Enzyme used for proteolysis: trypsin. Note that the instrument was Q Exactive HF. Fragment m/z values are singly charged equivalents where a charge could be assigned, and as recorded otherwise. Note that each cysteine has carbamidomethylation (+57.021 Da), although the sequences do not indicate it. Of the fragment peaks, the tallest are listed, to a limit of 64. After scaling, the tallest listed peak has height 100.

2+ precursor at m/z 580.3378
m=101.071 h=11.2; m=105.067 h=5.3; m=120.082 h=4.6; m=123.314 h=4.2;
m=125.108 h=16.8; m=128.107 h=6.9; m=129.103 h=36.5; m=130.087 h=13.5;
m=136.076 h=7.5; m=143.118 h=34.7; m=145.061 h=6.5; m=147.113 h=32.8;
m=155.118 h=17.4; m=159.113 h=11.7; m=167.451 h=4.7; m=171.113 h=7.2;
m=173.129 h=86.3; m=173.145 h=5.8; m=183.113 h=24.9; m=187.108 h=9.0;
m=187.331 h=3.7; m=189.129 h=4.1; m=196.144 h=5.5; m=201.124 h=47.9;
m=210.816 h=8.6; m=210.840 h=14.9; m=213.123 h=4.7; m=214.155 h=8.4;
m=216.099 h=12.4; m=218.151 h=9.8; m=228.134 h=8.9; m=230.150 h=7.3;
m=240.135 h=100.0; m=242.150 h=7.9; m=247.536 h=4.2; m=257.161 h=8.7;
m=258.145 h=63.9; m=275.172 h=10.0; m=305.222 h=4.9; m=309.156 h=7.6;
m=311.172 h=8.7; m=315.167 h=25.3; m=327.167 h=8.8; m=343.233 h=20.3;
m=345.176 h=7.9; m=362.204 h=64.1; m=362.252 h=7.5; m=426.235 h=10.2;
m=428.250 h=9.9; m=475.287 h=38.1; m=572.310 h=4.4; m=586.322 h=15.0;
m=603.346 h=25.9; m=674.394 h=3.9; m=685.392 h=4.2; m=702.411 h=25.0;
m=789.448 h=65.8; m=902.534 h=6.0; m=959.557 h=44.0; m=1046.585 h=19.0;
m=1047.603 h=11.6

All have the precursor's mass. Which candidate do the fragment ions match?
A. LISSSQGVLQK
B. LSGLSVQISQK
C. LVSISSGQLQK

B.

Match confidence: almost certain
Assigned peaks:
101.071,immonium Q
129.103,y1-H2O
130.087,y1-NH3
143.118,internal GL-CO
145.061,internal SG
147.113,y1
159.113,internal SV-CO
171.113,internal GL
173.129,a2
183.113,b2-H2O
187.108,internal SV
201.124,b2
214.155,internal QI-CO
216.099,internal SQ
228.134,internal VQ
230.150,a3
240.135,b3-H2O
242.150,internal QI
257.161,y2-H2O
258.145,b3
275.172,y2
315.167,internal SVQ
345.176,y3-NH3
362.204,y3
428.250,internal LSVQ
475.287,y4
586.322,y5-NH3
603.346,y5
685.392,b7
702.411,y6
789.448,y7
902.534,y8
959.557,y9
1046.585,y10